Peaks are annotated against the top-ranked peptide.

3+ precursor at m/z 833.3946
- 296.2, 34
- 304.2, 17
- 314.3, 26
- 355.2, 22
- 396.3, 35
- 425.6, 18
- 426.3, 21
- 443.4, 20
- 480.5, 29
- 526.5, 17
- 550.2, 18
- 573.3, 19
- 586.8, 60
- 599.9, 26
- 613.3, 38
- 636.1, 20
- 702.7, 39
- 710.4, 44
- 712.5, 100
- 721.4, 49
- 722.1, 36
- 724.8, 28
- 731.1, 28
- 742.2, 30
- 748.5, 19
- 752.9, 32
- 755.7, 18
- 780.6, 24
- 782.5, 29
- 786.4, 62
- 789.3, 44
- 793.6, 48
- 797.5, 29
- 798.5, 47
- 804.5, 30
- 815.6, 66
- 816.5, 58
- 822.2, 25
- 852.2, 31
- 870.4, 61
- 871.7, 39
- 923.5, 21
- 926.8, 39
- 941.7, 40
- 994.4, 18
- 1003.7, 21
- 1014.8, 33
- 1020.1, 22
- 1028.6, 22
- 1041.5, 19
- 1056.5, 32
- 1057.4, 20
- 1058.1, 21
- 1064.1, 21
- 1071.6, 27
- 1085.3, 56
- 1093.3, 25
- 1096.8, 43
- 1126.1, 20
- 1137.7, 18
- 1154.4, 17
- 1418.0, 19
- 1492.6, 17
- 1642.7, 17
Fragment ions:
y5: 712.5
y7: 870.4
y9: 1056.5
y15: 1642.7
y15++: 822.2
y19++: 1028.6
y20++: 1093.3
y21+++: 752.9
b3: 314.3
b4: 443.4
b21++: 1096.8
b3-H2O: 296.2
b4-NH3: 426.3
b7-NH3: 710.4
y9 isotope: 1057.4
Shortlist:
  NKAEGVKEHAGPHSSVSAEEFC[+57.0215]K (confidence 90%)
Modifications: carbamidomethylation on C22
Backbone bonds with an ion: 8 of 22
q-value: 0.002
Taxon: Mus musculus
Stretches of unproven order: N1-K2, G5-E8, H9-S14, S15-V16, S17-A18, E19-F21, C22-K23

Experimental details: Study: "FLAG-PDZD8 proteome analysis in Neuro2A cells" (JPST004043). Sample species: Mus musculus. Recorded for this sample: strain: Neuro2A; material: anti-FLAG immunoprecipitate from whole cell extract; extract: anti-FLAG affinity purification, SDS-PAGE. Proteolysis was carried out with trypsin. Measured on LTQ Orbitrap. Fragment tolerance: 0.5 m/z.